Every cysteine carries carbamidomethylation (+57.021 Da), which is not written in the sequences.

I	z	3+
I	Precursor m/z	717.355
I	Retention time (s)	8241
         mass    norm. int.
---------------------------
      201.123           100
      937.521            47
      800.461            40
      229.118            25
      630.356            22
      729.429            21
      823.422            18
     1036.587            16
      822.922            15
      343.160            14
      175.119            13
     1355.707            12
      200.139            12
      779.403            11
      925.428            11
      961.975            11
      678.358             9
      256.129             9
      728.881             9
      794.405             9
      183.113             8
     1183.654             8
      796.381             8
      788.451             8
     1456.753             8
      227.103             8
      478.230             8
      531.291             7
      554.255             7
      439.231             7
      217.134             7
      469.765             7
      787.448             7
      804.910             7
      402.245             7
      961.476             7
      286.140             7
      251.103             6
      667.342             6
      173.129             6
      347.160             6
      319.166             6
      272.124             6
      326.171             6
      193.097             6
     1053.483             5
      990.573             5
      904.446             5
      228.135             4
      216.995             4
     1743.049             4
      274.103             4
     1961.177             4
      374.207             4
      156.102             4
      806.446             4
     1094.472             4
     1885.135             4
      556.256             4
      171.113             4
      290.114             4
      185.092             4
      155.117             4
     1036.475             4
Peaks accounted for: 171.11 internal LG | 175.12 y(1) | 200.14 internal NL-28 | 201.12 a(2) | 228.14 internal NL | 229.12 b(2) | 251.10 internal YS | 274.10 internal TGD | 286.14 b(3) | 343.16 b(4) | 402.25 y(3) | 531.29 y(4) | 630.36 y(5) | 678.36 y(12)^2 | 728.88 y(13)^2 | 729.43 y(6) | 779.40 y(14)^2 | 800.46 y(7) | 822.92 y(15)^2 | 823.42 y(15)^2 13C | 904.45 y(16)^2 | 937.52 y(8) | 961.48 y(18)^2 | 961.98 y(18)^2 13C | 1036.59 y(9) | 1183.65 y(10) | 1355.71 y(12) | 1456.75 y(13)
Candidates, best first:
  DLGGYSTTGDFVHAVVENLR - almost certain, 99%
Modifications: none
Elemental formula: C94H144N26O32
Matched intensity: 68%

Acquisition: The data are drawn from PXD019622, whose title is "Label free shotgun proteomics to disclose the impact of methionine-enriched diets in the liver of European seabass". In terms of species, the sample is from Dicentrarchus labrax. Experimental condition: material: liver; time: 85 days of feeding. Digestion of the proteins employed trypsin. Note that the instrument was Q Exactive.